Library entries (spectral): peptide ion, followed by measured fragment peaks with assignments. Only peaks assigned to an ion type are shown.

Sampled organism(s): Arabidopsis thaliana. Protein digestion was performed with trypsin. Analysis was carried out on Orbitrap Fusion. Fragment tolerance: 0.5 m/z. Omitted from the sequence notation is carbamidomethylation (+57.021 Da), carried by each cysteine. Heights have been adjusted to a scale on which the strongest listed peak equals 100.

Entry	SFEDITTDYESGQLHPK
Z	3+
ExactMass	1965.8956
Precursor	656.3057
mass | Abundance | assignment
---: | ---: | ---:
207.23 | 100 | a2+
867.18 | 39 | y15++
235.16 | 31 | b2+
244.20 | 24 | y2+
136.12 | 19 | immonium Y
766.47 | 18 | y7+
679.54 | 17 | y6+
802.42 | 16 | y14++
895.54 | 15 | y8+
1173.62 | 10 | y10+
744.68 | 10 | y13++
767.53 | 10 | y7+ isotope
862.63 | 9 | b15++
1274.70 | 8 | y11+
381.32 | 8 | y3+
120.21 | 8 | immonium F
479.30 | 8 | b4+
1058.59 | 8 | y9+
129.18 | 7 | y1-H2O+
1174.66 | 7 | y10+ isotope
1275.72 | 7 | y11+ isotope
1375.75 | 6 | y12+
1059.59 | 6 | y9+ isotope
477.42 | 5 | y4-NH3+
448.40 | 4 | y8++
1376.75 | 3 | y12+ isotope
Estimated confidence: 99%

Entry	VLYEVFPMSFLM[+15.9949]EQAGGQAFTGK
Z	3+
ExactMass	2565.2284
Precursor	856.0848
mass | Abundance | assignment
---: | ---: | ---:
765.45 | 100 | y8+
908.61 | 78 | y17++
836.48 | 73 | y9+
136.09 | 52 | immonium Y
213.22 | 52 | b2+
604.35 | 51 | b5+
185.18 | 48 | a2+
505.29 | 45 | b4+
964.50 | 42 | y10+
1093.50 | 42 | y11+
305.20 | 40 | y3+
204.18 | 39 | y2+
766.44 | 35 | y8+ isotope
129.09 | 31 | y1-H2O+
376.26 | 30 | b3+
664.02 | 30 | b11++
359.22 | 29 | b3-NH3+
1240.66 | 26 | y12+
452.27 | 26 | y4+
Estimated confidence: 90%
Also possible: VLYEVFPM[+15.9949]SFLMEQAGGQAFTGK, probability 10%